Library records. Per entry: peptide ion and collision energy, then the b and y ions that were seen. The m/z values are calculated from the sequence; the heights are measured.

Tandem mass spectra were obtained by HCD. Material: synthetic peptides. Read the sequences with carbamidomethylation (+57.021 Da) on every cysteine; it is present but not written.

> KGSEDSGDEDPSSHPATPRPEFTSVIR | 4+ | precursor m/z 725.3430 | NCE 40
137.081 1 b3++
175.119 33 y1+
186.124 4 b2+
273.156 2 b3+
288.203 2 y2+
387.271 1 y3+
402.198 4 b4+
474.303 2 y4+
474.761 1 y8++
490.940 1 y13+++
510.691 1 b10++
517.225 9 b5+
536.627 1 y14+++
575.351 2 y5+
601.338 8 y10++
604.257 1 b6+
626.999 5 y17+++
651.862 5 y11++
661.279 2 b7+
687.380 7 y12++
722.420 6 y6+
735.907 100 y13++
776.306 10 b8+
804.436 8 y14++
847.952 6 y15++
851.462 2 y7+
891.468 8 y16++
905.348 4 b9+
939.995 17 y17++
948.515 13 y8+
997.508 2 y18++
1020.375 19 b10+
1291.492 2 b13+

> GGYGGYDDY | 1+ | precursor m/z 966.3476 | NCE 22
182.081 2 y1+
278.114 7 b3+
297.108 9 y2+
335.135 9 b4+
392.156 18 b5+
412.135 11 y3+
555.220 69 b6+
575.198 28 y4+
632.220 22 y5+
670.247 68 b7+
689.241 60 y6+
785.274 100 b8+
852.305 39 y7+
909.326 4 y8+

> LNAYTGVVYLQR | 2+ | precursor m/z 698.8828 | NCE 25
175.119 14 y1+
228.134 62 b2+
299.171 60 b3+
303.178 9 y2+
416.262 12 y3+
462.235 10 b4+
549.801 3 y9++
563.282 9 b5+
579.325 33 y4+
620.304 2 b6+
642.341 2 y11++
678.393 44 y5+
719.372 6 b7+
777.462 14 y6+
818.441 4 b8+
834.483 77 y7+
935.531 100 y8+
981.504 2 b9+
1098.594 53 y9+
1169.631 44 y10+
1283.674 2 y11+

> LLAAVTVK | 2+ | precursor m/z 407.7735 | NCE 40
147.113 100 y1+
227.175 32 b2+
246.181 41 y2+
347.229 48 y3+
446.297 10 y4+
517.334 13 y5+
588.372 41 y6+
701.456 9 y7+

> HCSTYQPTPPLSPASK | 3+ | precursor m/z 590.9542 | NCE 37
147.113 16 y1+
234.145 14 y2+
298.097 28 b2+
350.205 12 y7++
385.129 5 b3+
389.153 2 b6++
398.732 50 y8++
402.235 40 y4+
486.177 30 b4+
489.267 19 y5+
602.351 6 y6+
649.240 24 b5+
699.404 39 y7+
777.298 36 b6+
796.456 100 y8+
994.557 3 y10+

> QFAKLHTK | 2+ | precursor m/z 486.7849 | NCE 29
147.113 100 y1+
248.160 44 y2+
385.219 21 y3+
498.303 22 y4+
626.398 12 y5+
697.436 62 y6+
826.457 17 b7+
844.504 20 y7+

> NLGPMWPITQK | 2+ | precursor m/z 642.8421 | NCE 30
147.113 16 y1+
228.134 57 b2+
275.171 3 y2+
285.156 12 b3+
376.219 18 y3+
500.768 31 y8++
513.249 1 b5+
529.279 14 y9++
586.356 100 y5+
699.328 3 b6+
772.435 39 y6+
903.476 14 y7+
1000.528 48 y8+
1057.550 81 y9+

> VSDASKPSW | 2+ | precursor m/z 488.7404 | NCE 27
187.108 62 b2+
205.097 8 y1+
292.129 5 y2+
302.135 17 b3+
338.177 1 y6++
373.172 6 b4+
389.182 36 y3+
395.690 2 y7++
439.206 7 y8++
460.204 2 b5+
517.277 11 y4+
588.299 1 b6+
604.309 34 y5+
675.346 37 y6+
685.352 1 b7+
772.384 8 b8+
790.373 100 y7+
877.405 100 y8+

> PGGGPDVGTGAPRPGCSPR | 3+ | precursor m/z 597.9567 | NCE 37
155.081 35 b2+
175.119 19 y1+
212.103 27 b3+
269.124 16 b4+
272.172 5 y2+
481.204 12 b6+
527.764 5 y10++
578.288 14 y11++
606.799 53 y12++
656.333 67 y13++
673.309 13 y6+
713.846 23 y14++
762.373 28 y15++
790.884 9 y16++
819.394 48 y17++
847.905 100 y18++